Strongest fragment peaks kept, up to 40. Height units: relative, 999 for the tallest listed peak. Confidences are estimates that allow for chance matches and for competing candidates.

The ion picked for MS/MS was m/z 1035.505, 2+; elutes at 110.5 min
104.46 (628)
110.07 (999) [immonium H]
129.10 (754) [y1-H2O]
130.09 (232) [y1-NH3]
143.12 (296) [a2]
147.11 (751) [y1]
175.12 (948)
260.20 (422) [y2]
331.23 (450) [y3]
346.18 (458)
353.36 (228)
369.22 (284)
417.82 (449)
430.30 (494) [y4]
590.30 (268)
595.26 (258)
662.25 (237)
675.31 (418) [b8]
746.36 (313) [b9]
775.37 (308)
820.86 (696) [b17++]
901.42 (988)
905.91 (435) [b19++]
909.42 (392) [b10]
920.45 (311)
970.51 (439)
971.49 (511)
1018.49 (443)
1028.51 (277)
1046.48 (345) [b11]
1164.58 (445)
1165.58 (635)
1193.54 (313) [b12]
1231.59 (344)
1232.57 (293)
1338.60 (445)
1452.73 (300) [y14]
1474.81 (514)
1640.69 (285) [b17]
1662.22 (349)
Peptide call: AVD(-18.01)GVGHGAYHFSSGTDVAIK [likely, 80%] or something else [unlikely, 20%]

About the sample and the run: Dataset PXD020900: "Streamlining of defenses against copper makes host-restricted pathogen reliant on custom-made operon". Source organism: Bordetella bronchiseptica. Conditions of this sample: material: cells; medium: Stainer-Scholte medium. Digest: trypsin. Analysis was carried out on Q Exactive.